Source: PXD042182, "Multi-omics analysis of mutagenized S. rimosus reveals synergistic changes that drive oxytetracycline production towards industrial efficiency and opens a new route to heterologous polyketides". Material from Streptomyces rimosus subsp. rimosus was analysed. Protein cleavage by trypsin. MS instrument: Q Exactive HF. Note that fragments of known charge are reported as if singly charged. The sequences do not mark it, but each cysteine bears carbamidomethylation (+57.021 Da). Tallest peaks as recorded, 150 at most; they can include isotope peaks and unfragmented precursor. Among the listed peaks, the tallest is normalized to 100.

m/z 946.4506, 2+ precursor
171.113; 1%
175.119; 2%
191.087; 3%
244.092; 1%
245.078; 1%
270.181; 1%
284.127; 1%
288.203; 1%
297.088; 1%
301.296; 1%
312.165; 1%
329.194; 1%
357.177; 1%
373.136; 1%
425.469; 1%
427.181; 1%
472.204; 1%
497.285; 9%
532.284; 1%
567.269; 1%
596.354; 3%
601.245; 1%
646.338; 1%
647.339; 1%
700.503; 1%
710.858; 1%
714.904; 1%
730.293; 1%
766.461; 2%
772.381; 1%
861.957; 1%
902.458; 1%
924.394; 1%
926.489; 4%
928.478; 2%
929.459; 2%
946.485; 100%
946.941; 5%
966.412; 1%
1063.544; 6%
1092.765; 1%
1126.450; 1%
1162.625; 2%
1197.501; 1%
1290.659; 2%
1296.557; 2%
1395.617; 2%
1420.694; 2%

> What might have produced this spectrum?
GADEVEEVHCAVVPAPGR - 0.99

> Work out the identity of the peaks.
* 175.119 = y1
* 329.194 = y3
* 497.285 = y5
* 596.354 = y6
* 766.461 = y8
* 926.489 = y9
* 1063.544 = y10
* 532.284 = y10++
* 1162.625 = y11
* 646.338 = y12++
* 1420.694 = y13
* 710.858 = y13++
* 244.092 = b3
* 373.136 = b4
* 472.204 = b5
* 601.245 = b6
* 730.293 = b7
* 966.412 = b9
* 1126.450 = b10
* 1197.501 = b11
* 1296.557 = b12
* 1395.617 = b13
* 312.165 = y3-NH3
* 171.113 = int AV
* 245.078 = int DE
* 270.181 = int AVV